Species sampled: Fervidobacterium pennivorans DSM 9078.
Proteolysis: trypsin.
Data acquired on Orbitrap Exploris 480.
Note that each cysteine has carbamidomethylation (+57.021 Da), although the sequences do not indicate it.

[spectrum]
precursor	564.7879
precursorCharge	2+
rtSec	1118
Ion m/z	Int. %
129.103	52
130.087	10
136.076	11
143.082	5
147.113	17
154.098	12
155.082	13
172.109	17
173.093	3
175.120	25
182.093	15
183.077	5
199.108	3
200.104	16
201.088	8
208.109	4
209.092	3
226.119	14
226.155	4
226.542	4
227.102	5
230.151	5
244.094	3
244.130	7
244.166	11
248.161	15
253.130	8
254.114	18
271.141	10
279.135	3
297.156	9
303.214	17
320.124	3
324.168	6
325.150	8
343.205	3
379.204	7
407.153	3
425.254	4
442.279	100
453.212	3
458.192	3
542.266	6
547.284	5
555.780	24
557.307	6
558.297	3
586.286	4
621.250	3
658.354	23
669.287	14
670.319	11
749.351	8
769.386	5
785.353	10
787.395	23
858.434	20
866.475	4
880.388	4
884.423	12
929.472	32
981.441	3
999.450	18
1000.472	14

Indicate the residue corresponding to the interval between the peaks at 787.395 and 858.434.
The observed gap, 71.039, agrees with the residue mass of alanine (A), 71.037.

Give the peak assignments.
y1+ +R (175.12) | y4+ +PAV (442.28) | y5+ +D (557.31) | y6+ +T (658.35) | y7+ +E (787.40) | y8+ +A (858.43) | y9+ +A (929.47) | b2+ +QA (200.10) | b3+ +A (271.14) | y4-NH3+ (425.25) | y7-H2O+ (769.39) | b2-H2O+ (182.09) | b2-NH3+ (183.08) | b3-H2O+ (253.13) | b3-NH3+ (254.11) | b4-H2O+ (324.17) | b4-NH3+ (325.15) | b5-H2O+ (453.21) | b7-H2O+ (669.29) | a2+ (172.11) | precursor-H2O++ (555.78) | AA internal (143.08) | AE-CO internal (173.09) | AE internal (201.09)

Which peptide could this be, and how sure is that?
QAAAETDPAVR
Confidence: very strong

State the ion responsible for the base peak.
m/z 442.279 is y4+: the last 4 residues (PAVR), charge 1+.